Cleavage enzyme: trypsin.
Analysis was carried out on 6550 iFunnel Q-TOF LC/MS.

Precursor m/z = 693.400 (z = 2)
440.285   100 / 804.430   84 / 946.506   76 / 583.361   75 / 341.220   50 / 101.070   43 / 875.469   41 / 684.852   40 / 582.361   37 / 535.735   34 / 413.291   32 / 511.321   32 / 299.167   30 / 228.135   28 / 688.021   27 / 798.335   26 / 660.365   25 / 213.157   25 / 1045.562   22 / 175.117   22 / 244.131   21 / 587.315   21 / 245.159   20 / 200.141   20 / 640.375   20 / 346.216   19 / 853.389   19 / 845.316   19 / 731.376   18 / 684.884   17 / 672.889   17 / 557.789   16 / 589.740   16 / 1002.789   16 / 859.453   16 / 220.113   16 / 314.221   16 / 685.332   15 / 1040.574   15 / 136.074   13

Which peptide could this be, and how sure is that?
VIQVAAGSSNLK(+43.01)R
Confidence in the match: probable, 90%

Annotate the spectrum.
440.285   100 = b4 / 804.430   84 = y7 / 946.506   76 = y9 / 583.361   75 = unknown / 341.220   50 = b3 / 101.070   43 = immonium Q / 875.469   41 = y8 / 684.852   40 = unknown / 582.361   37 = b6 / 535.735   34 = unknown / 413.291   32 = unknown / 511.321   32 = b5 / 299.167   30 = unknown / 228.135   28 = internal QV / 688.021   27 = unknown / 798.335   26 = unknown / 660.365   25 = unknown / 213.157   25 = b2 / 1045.562   22 = y10 / 175.117   22 = y1 / 244.131   21 = unknown / 587.315   21 = y11++ / 245.159   20 = unknown / 200.141   20 = unknown / 640.375   20 = unknown / 346.216   19 = y2 / 853.389   19 = unknown / 845.316   19 = unknown / 731.376   18 = unknown / 684.884   17 = prec-NH3++ / 672.889   17 = unknown / 557.789   16 = unknown / 589.740   16 = unknown / 1002.789   16 = unknown / 859.453   16 = unknown / 220.113   16 = unknown / 314.221   16 = unknown / 685.332   15 = unknown / 1040.574   15 = b11 / 136.074   13 = unknown

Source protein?
Aldehyde dehydrogenase, mitochondrial (ALDH2, P05091), residues 269 to 281.